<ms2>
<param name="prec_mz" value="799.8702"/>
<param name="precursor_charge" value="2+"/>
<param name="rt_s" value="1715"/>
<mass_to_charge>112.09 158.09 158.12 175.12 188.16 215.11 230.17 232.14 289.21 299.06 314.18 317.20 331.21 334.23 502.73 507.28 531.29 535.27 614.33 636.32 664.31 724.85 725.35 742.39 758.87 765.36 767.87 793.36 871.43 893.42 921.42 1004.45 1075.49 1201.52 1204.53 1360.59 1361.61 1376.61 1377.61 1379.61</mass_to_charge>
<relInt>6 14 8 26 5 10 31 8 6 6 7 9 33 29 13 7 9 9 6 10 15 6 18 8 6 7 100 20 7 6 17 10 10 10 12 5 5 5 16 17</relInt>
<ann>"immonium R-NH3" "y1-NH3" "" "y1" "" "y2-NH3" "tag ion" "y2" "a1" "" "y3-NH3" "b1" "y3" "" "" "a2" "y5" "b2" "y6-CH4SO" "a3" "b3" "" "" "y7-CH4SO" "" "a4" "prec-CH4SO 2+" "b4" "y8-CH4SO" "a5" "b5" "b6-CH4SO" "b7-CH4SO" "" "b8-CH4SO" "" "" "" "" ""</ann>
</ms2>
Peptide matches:
#1 [+229.1629]-SW[+31.9898]EEQM[+15.9949]AEVGR (prob. 90%)
Mods: a TMT 6/10/11-plex tag on the N-terminus, dioxidation on W2 and oxidation on M6; Formula: C63[13C]4H104N17[15N]O25S; Theoretical neutral mass: 1597.7245 Da; Precursor error: +0.8 ppm; Share of listed intensity explained: 73%; Organism: Mus musculus; Order not shown by the fragments: A7-E8

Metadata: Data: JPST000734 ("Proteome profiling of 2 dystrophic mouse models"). The material is from Mus musculus. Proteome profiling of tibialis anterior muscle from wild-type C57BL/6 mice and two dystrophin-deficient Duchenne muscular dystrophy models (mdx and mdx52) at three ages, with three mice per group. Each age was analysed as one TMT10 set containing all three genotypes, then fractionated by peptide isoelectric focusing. Sample conditions: strain: C57BL/6 background; material: tibialis anterior muscle; health: mixed: healthy and Duchenne muscular dystrophy models; time: 16 weeks of age; multiplexed genotypes: wild type, mdx, mdx52 (3 mice each); fraction: IEF fraction 32. Digest: trypsin. Recorded with HCD fragmentation (instrument: Q Exactive).